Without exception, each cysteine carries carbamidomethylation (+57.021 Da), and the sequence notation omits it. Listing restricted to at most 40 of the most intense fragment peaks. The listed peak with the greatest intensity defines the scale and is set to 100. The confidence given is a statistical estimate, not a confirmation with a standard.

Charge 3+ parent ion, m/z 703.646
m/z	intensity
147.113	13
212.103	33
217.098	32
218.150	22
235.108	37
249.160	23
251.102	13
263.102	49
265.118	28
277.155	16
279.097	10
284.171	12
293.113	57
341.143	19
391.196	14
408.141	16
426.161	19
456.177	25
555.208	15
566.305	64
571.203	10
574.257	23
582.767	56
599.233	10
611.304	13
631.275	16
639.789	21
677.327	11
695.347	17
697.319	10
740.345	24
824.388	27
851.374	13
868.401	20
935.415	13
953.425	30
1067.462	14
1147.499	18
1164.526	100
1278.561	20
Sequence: FDYEYLNPNEEEPNAHK
How sure: near certain
PTMs: none
Calculated monoisotopic mass: 2107.9123 Da
Share of listed intensity explained: 84%
Bond coverage: 11 of 16
Protein match: Nuclear factor of activated T-cells, cytoplasmic 2 (NFATC2, Q13469)
Position in protein: 34-50
Order taken from the database: F1-D2, Y5-L6, P8-N9, P13-A15
Labelled peaks:
* 147.11 = y_1
* 284.17 = y_2
* 566.31 = y_5
* 695.35 = y_6
* 824.39 = y_7
* 953.43 = y_8
* 1164.53 = y_10
* 582.77 = y_10(2+)
* 1278.56 = y_11
* 639.79 = y_11(2+)
* 263.10 = b_2
* 426.16 = b_3
* 555.21 = b_4
* 935.42 = y_8-18
* 1147.50 = y_10-17
* 574.26 = y_10-17(2+)
* 631.28 = y_11-17(2+)
* 235.11 = a_2
* 212.10 = NP internal
* 249.16 = YL-28 internal
* 251.10 = DY-28 internal
* 265.12 = YE-28 internal
* 277.16 = YL internal
* 279.10 = DY internal
* 293.11 = YE internal
* 341.14 = PNE internal
* 391.20 = YLN internal
* 408.14 = DYE internal
* 456.18 = YEY internal
* 571.20 = DYEY internal
* 599.23 = PNEEE internal

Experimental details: The sample material stems from Homo sapiens. Sample details: material: peripheral blood mononuclear cell nuclear extract; treatment: none (nuclear proteome); extract: nuclear extract, FASP digest; method: label-free, SAX fractionation; fraction: SAX pH 3. The data were collected using HCD fragmentation.